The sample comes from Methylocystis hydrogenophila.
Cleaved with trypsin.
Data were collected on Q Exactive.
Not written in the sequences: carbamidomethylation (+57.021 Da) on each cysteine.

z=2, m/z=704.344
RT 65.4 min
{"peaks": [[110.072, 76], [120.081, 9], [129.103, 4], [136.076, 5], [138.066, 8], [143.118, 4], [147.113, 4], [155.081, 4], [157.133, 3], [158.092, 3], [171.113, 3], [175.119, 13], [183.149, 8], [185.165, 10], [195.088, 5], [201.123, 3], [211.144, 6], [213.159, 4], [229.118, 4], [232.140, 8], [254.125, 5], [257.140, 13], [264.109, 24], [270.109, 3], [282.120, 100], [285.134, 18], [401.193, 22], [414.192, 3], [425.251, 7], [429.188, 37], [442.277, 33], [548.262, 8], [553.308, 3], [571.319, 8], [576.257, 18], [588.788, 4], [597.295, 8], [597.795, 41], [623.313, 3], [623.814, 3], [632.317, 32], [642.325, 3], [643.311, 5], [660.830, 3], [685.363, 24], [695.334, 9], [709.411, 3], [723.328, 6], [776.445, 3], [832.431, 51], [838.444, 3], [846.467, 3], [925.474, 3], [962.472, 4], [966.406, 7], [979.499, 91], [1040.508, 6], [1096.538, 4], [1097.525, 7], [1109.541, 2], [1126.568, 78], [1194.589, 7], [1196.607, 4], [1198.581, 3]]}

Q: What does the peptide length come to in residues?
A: 12 residues long.

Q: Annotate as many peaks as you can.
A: b3 (282.120), y8 (979.499), y9 (1126.568), imm H (110.072), y7 (832.431), b4 (429.188), y4 (442.277), y10^2+ (632.317), y6 (685.363), b3-H2O (264.109), a4 (401.193), b5 (576.257), internal HF (285.134), y1 (175.119), internal HF-CO (257.140), precursor-H2O^2+ (695.334), imm F (120.081), a5 (548.262), y5 (571.319), internal PI-CO (183.149), y2 (232.140), b8 (966.406), y4-NH3 (425.251), b6 (723.328), internal PI (211.144), a3 (254.125), internal GH (195.088), internal IG-CO (143.118), y8-NH3 (962.472), y11^2+ (660.830), internal IG (171.113), y1-NH3 (158.092), y10-H2O^2+ isotope (623.814), y10-H2O^2+ (623.313), y5-H2O (553.308), y9-NH3 (1109.541)

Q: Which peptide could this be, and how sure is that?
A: {"SGHFFFNEPIGR": "99%"}

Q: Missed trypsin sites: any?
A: No missed cleavages.